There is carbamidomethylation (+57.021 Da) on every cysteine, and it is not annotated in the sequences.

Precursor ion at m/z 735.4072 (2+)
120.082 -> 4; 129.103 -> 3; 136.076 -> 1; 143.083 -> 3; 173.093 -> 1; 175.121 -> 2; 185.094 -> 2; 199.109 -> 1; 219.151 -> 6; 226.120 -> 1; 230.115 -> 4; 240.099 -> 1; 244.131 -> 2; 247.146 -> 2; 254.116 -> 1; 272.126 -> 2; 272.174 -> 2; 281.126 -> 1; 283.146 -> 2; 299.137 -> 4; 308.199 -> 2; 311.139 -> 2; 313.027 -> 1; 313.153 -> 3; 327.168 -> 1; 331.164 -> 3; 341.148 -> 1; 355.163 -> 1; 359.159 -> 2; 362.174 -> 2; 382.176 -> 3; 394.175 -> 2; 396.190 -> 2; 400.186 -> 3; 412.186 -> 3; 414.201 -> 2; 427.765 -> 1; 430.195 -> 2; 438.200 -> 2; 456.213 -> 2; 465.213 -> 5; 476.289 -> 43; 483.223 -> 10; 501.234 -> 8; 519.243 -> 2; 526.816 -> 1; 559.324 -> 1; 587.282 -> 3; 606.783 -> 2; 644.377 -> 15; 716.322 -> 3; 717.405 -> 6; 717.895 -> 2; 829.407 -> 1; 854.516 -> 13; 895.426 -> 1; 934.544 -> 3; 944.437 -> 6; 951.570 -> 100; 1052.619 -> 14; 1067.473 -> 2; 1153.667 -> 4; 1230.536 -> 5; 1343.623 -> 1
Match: AASSTTPPLPSSVVR - firm, 99%
Modified residues: none
Chemical formula: C63H108N18O22
Theoretical neutral mass: 1468.7886 Da
Precursor mass error: +7.7 ppm
Source protein: Tigger transposable element-derived protein 3 (TIGD3, Q6B0B8)
Position in protein: 288-302
Protein's organism: Homo sapiens
Measured neutral mass: 1468.800 Da
Residues the ladder does not order: P8-L9, P10-V14
Peak identities:
y9 951.57
y9^2 476.29
y6 644.38
y10 1052.62
y8 854.52
b6-18 501.23
y11 1153.67
b3 230.12
b4-18 299.14
b2 143.08
y9-17 934.54
b5-18 400.19
y1 175.12
int. PS 185.09
int. PPL 308.20
b6 519.24
int. PSS 272.13
y8^2 427.77
y10^2 526.82
int. TP 199.11
int. PSS-18 254.12

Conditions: Sample source (organism): Homo sapiens. MS2 fragmentation method: HCD.